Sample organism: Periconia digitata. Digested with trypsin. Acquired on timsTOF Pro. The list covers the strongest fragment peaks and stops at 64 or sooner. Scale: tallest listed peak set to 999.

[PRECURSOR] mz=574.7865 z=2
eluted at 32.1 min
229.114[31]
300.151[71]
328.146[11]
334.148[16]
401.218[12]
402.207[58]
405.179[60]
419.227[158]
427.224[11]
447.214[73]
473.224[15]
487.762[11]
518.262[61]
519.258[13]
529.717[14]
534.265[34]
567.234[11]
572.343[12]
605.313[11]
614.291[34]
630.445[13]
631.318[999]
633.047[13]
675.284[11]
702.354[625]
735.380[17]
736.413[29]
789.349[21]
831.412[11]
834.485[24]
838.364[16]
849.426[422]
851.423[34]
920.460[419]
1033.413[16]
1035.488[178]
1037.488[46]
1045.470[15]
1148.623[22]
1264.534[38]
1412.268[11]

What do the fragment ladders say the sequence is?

The precursor, m/z 574.7865 with charge state 2+, has neutral mass 1147.558 Da.

Reading from the C-terminal end, the y series starts at water plus a proton (19.018):
y 534.265: +515.247 = a gap, not read here
y 631.318: +97.053 = P
y 702.354: +71.036 = A
y 849.426: +147.072 = F
y 920.460: +71.034 = A
y 1035.488: +115.028 = D
Last y ion to MH+: 113.08 = L/I

In the b series, reading runs from the N-terminus and begins at a proton (1.007):
b2 229.114: +228.107 = possibly D + L/I, or E + V, or M + P (order not shown)
b3 300.151: +71.037 = A
b4 447.214: +147.063 = F
b5 518.262: +71.048 = A

Result: LDAFAP<515.247>, incomplete where a mass is shown. I and L are not distinguished.

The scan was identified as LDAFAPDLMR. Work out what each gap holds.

The gap of 515.247 is DLMR, calculated 515.253.
The whole peptide comes to 1147.570 Da, against 1147.558 measured.

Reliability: 99%
Fragment ions:
- y(5), 631.318
- y(6), 702.354
- y(7), 849.426
- y(8), 920.460
- y(9), 1035.488
- a(4), 419.227
- b(4), 447.214
- b(3), 300.151
- b(5), 518.262
- y(3)-NH3, 402.207
- y(4), 534.265
- y(5)-NH3, 614.291
- b(2), 229.114
- y(7)-H2O, 831.412